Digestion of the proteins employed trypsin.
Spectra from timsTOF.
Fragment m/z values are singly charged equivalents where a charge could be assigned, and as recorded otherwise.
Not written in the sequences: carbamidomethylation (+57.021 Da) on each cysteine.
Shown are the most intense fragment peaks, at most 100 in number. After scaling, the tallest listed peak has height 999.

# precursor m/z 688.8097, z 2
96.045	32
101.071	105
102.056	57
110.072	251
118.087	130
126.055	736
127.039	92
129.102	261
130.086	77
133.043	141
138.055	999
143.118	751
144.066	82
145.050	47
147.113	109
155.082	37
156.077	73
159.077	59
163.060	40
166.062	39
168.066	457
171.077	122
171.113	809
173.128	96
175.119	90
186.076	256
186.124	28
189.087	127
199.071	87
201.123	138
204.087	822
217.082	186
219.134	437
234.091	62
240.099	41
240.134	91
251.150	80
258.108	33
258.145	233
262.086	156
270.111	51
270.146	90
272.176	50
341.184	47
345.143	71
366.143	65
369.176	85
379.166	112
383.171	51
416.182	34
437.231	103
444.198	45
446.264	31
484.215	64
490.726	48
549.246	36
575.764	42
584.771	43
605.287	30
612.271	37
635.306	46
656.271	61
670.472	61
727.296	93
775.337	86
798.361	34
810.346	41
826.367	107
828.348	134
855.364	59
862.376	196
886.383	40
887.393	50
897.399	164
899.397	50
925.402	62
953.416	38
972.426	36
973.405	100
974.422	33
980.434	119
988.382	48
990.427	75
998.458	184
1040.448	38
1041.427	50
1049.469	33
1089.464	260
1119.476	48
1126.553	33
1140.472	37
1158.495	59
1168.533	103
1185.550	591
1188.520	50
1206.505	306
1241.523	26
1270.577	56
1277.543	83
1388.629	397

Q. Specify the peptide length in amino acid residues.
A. A total of 13 residues.

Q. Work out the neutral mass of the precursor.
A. A neutral mass of 1375.605 Da follows from (m/z − 1.00728) × 2.

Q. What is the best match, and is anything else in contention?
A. VASEQSSHATCTV - 0.99

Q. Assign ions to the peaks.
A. imm. Q (101.071) | imm. E (102.056) | imm. H (110.072) | y1 (118.087) | imm. C(cam) (133.043) | a2 (143.118) | b2 (171.113) | y2-H2O (201.123) | y2 (219.134) | b3-H2O (240.134) | b3 (258.145) | SEQ internal (345.143) | b4-H2O (369.176) | y3 (379.166) | SSHA internal (383.171) | b10-H2O(2+) (490.726) | y7 (775.337) | b8 (826.367) | y8 (862.376) | b9 (897.399) | y9-H2O (972.426) | y9-NH3 (973.405) | b10-H2O (980.434) | y9 (990.427) | b10 (998.458) | y10 (1119.476) | b11-H2O (1140.472) | b11 (1158.495) | y11 (1206.505) | b12-H2O (1241.523) | y12 (1277.543)

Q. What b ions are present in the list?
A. b2, b3, b8, b9, b10 and b11.

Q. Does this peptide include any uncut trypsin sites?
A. Zero.

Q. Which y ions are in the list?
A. y1, y2, y3, y7, y8, y9, y10, y11 and y12.

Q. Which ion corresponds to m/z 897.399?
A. The signal at m/z 897.399 corresponds to b9, namely the first 9 residues (VASEQSSHA), charge 1+.